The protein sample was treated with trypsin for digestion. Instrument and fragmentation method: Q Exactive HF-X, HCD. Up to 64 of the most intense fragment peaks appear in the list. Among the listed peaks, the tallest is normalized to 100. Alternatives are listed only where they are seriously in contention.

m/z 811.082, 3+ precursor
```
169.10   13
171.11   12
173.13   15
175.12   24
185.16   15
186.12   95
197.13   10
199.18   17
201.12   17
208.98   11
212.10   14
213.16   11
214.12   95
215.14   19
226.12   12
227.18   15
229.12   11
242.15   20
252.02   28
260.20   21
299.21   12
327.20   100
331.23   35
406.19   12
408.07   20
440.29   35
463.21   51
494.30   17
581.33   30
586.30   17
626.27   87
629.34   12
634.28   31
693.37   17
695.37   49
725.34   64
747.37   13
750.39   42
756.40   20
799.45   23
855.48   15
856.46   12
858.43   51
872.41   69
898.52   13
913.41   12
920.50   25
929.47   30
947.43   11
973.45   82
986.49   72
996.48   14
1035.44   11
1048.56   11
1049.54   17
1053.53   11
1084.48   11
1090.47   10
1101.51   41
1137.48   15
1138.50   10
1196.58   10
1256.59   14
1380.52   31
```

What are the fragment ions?
186.12 = a2 | 214.12 = b2 | 260.20 = y2 | 299.21 = a3 | 327.20 = b3 | 331.23 = y3 | 440.29 = b4 | 494.30 = y4 | 581.33 = y5 | 695.37 = y6 | 858.43 = y7 | 929.47 = y8 | 986.49 = y9 | 996.48 = y19^2+ | 1137.48 = y10

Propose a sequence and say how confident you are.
{"NVLLVGLSGDRGLC[+47.9847]GAYNSYAIK": "90%"}

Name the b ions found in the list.
b2, b3 and b4.